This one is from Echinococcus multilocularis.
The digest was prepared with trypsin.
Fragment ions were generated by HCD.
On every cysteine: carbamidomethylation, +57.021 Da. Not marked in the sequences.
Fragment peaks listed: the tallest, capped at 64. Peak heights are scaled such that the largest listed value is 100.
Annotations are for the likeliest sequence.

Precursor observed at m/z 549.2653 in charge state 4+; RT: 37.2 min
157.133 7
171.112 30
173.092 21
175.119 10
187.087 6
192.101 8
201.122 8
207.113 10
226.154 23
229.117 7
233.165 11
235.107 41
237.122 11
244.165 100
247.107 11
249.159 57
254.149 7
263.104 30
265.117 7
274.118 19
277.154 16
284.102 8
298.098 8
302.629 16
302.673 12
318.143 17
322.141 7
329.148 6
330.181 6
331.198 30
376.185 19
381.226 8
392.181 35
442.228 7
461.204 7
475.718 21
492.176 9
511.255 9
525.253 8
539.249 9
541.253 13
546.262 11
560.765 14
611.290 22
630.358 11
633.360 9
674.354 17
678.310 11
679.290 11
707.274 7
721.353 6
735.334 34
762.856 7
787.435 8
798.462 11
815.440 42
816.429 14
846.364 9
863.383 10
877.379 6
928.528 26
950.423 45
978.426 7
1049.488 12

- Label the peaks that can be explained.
  y(2)+ +PK at 244.165 | y(3)+ +H at 381.226 | y(4)+ +C at 541.253 | y(5)+ +H at 678.310 | y(6)+ +G at 735.334 | y(7)+ +Q at 863.383 | y(8)+ +S at 950.423 | y(8)++ at 475.718 | y(9)+ +V at 1049.488 | y(9)++ at 525.253 | y(10)++ +A at 560.765 | y(11)++ +T at 611.290 | b(2)+ +YL at 277.154 | b(3)+ +D at 392.181 | b(4)+ +F at 539.249 | y(2)-H2O+ at 226.154 | y(7)-NH3+ at 846.364 | y(14)-H2O++ at 762.856 | b(6)-H2O+ at 721.353 | a(2)+ at 249.159 | a(4)+ at 511.255 | internal TA at 173.092 | internal LS at 201.122 | internal AY-CO at 207.113 | internal LD at 229.117 | internal AY at 235.107 | internal YT-CO at 237.122 | internal YT-H2O at 247.107 | internal DF at 263.104 | internal YT at 265.117 | internal HC at 298.098 | internal SAY at 322.141 | internal LDF at 376.185 | internal GHCH at 492.176

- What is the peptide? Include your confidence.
  YLDFLSAYTAVSQGHCHPK
Est. probability: 99%
Apparently also in the isolation window: GILGQWISPK [z=2] - b(2)+ at 171.112 | y(3)+ at 331.198 | y(5)+ at 630.358 | y(7)+ at 815.440 | y(8)+ at 928.528